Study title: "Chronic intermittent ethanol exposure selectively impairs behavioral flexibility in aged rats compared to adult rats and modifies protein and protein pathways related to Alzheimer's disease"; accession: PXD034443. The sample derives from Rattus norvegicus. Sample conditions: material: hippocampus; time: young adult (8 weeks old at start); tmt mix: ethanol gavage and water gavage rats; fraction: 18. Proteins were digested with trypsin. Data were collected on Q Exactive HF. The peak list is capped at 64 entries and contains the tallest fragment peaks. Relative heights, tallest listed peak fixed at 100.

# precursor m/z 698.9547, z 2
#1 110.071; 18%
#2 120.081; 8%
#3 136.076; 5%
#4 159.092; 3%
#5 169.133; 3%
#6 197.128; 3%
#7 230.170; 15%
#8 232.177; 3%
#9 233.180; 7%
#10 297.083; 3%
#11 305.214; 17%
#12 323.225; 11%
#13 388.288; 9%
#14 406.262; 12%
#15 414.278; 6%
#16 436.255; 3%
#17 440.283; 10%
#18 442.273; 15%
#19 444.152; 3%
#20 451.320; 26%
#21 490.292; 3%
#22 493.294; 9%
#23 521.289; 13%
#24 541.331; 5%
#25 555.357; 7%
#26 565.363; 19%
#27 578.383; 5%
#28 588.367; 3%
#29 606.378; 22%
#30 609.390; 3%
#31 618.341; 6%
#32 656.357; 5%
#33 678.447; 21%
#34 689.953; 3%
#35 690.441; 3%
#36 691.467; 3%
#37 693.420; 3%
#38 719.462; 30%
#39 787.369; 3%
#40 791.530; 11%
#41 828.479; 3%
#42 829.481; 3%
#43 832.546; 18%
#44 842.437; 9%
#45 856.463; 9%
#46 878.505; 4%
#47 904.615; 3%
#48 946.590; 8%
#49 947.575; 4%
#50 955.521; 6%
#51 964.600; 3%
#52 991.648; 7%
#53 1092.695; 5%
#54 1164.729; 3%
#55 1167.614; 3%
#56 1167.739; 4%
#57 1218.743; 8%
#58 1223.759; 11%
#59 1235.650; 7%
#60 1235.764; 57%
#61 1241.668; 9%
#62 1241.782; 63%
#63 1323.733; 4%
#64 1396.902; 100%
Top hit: (+304.21)-TSLILNK(+304.21) - high
PTMs: a TMTpro tag on the N-terminus and a TMTpro tag on K7 | Theoretical neutral mass: 1395.8946 Da | Precursor error: +0.1 ppm | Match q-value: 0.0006 | Residues whose order the peaks leave open: none
Fragment matches: 451.320 [y1] | 565.363 [y2] | 678.447 [y3] | 791.530 [y4] | 904.615 [y5] | 991.648 [y6] | 406.262 [b1] | 493.294 [b2] | 606.378 [b3] | 719.462 [b4] | 832.546 [b5] | 946.590 [b6] | 588.367 [b3-H2O] | 578.383 [a3] | 691.467 [a4] | 689.953 [precursor-H2O++] | 690.441 [precursor-NH3++] | 1396.902 [precursor] | 305.214 [tag ion]